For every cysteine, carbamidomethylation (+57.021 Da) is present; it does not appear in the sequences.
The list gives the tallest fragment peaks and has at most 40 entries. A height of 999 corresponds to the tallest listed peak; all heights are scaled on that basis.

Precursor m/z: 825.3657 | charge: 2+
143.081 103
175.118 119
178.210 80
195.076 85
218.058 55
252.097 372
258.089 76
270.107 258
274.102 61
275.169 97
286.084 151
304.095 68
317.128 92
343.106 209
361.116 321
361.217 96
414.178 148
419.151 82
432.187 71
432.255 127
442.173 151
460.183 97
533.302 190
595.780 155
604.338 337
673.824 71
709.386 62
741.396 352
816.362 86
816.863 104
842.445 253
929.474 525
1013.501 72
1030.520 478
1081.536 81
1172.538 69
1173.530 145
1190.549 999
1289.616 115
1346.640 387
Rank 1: (ac)-TCGVCTSTHATASVR
Confidence: more likely than not
Neutral mass: 1648.717 Da
Matched peaks: y1 = 175.118, CG internal = 218.058, b2-H2O = 286.084, b2 = 304.095, CGV internal = 317.128, b3-H2O = 343.106, b3 = 361.116, y3 = 361.217, a4 = 432.187, y4 = 432.255, b4-H2O = 442.173, b4 = 460.183, y5 = 533.302, y11++ = 595.780, y6 = 604.338, y13++ = 673.824, y7 = 741.396, prec-H2O++ = 816.362, prec-H2O++ isotope = 816.863, y8 = 842.445, y9 = 929.474, y10-NH3 = 1013.501, y10 = 1030.520, y11-H2O = 1172.538, y11-NH3 = 1173.530, y11 = 1190.549, y12 = 1289.616, y13 = 1346.640

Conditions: Sample from Flavobacterium johnsoniae UW101. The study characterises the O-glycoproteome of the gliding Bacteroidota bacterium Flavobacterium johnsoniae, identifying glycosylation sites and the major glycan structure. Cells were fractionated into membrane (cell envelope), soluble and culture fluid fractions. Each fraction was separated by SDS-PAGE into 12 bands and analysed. Experimental condition: strain: UW101; material: soluble fraction; extract: SDS-PAGE gel bands, trypsin digest. Digestion enzyme: trypsin. Instrument used: Orbitrap Fusion Lumos.